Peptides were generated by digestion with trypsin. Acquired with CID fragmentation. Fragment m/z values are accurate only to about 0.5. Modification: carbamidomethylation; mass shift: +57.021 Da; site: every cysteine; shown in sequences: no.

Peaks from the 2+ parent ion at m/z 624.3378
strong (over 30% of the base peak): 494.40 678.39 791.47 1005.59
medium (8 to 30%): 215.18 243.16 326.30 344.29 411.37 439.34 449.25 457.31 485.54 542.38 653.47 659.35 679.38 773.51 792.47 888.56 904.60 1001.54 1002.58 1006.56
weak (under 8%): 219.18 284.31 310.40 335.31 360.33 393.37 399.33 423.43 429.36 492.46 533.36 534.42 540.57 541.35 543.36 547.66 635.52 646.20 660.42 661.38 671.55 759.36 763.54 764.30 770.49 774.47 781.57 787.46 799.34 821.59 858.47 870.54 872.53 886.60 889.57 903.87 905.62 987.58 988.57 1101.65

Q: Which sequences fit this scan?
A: LETLLTQNGMK [99%]

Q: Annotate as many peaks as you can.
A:
- y3, 335.31
- y4, 449.25
- y6, 678.39
- y7, 791.47
- y8, 904.60
- y9, 1005.59
- b2, 243.16
- b3, 344.29
- b4, 457.31
- b6, 671.55
- b10, 1101.65
- y6-NH3, 661.38
- y7-H2O, 773.51
- y8-H2O, 886.60
- y9-H2O, 987.58
- y9-H2O++, 494.40
- b3-H2O, 326.30
- b4-H2O, 439.34
- b6-H2O, 653.47
- b7-H2O, 781.57
- a2, 215.18
- a4, 429.36
- a5, 542.38
- y6 iso1, 679.38
- y7 iso1, 792.47
- y8 iso1, 905.62
- y9 iso1, 1006.56